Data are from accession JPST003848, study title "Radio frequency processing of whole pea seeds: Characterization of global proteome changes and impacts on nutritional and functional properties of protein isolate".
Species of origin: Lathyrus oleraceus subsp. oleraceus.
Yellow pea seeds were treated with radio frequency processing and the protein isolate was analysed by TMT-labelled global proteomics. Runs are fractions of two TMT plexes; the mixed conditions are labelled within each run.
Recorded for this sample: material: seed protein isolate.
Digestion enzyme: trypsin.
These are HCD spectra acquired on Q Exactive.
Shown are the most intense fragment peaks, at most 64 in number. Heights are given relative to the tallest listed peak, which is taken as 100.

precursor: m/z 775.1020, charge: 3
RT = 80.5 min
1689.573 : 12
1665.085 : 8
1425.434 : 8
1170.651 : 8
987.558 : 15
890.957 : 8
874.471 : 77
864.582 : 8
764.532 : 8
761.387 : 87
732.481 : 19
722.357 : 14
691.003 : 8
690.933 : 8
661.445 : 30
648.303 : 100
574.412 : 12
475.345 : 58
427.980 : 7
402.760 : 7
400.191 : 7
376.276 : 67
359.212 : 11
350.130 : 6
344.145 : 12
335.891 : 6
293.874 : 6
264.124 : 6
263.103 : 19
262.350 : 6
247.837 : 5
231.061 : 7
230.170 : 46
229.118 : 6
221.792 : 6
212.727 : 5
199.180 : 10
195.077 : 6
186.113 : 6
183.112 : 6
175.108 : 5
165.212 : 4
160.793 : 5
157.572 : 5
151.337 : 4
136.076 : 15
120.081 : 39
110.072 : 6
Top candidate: [TMT6plex]-ESSDIIILDDNFASVVK[TMT6plex]
Match confidence: confident
Modifications: a TMT 6/10/11-plex tag on the N-terminus and a TMT 6/10/11-plex tag on K17
Chemical formula: C98[13C]8H173N21[15N]2O34
Theoretical neutral mass: 2322.2724 Da
Error: +5.0 ppm
Explained intensity: 70%
Cleavages seen: 10 of 16
Precursor neutral mass: 2322.284 Da
What each peak is: 120.08 -> Imm-F | 229.12 -> int. DI | 230.17 -> tag ion | 231.06 -> int. DD | 344.15 -> int. LDD | 359.21 -> b1+ | 376.28 -> y1+ | 475.35 -> y2+ | 574.41 -> y3+ | 648.30 -> b4+ | 661.45 -> y4+ | 732.48 -> y5+ | 761.39 -> b5+ | 874.47 -> b6+ | 987.56 -> b7+